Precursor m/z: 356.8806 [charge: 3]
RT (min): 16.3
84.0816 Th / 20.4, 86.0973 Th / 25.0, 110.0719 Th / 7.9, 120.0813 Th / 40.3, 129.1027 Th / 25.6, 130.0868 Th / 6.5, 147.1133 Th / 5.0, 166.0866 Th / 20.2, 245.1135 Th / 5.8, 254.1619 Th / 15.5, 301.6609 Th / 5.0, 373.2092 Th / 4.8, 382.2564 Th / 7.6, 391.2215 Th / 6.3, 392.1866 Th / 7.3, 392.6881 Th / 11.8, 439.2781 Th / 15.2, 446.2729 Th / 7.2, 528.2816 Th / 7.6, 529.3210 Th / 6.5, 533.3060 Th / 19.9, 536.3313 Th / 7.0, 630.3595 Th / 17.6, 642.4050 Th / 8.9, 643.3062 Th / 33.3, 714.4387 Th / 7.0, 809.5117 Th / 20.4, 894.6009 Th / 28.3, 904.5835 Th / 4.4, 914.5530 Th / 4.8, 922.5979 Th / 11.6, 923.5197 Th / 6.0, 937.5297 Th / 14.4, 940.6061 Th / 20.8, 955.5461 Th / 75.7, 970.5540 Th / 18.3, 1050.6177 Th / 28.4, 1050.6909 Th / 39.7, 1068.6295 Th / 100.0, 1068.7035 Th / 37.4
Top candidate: GPRKPSSRAL (90%)
Theoretical neutral mass: 1067.6200 Da; Explained intensity: 31%; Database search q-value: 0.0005; Precursor neutral mass: 1067.620 Da
Fragment annotation:
imm K-NH3: 84.0816
imm L/I: 86.0973
b4: 439.2781
y4: 446.2729
y5: 533.3060
b5: 536.3313
y6: 630.3595
y8: 914.5530
b9: 937.5297
parent: 1068.6295

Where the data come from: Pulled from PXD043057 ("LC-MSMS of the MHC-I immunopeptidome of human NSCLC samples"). Taxonomy: Homo sapiens. The sample: material: lung tumor tissue; clinical group: non-small cell lung carcinoma; extract: MHC class I immunoprecipitation (W6/32), eluted peptides. Keep in mind that nobody digested this sample with a protease before measuring it. The instrument in this experiment was orbitrap.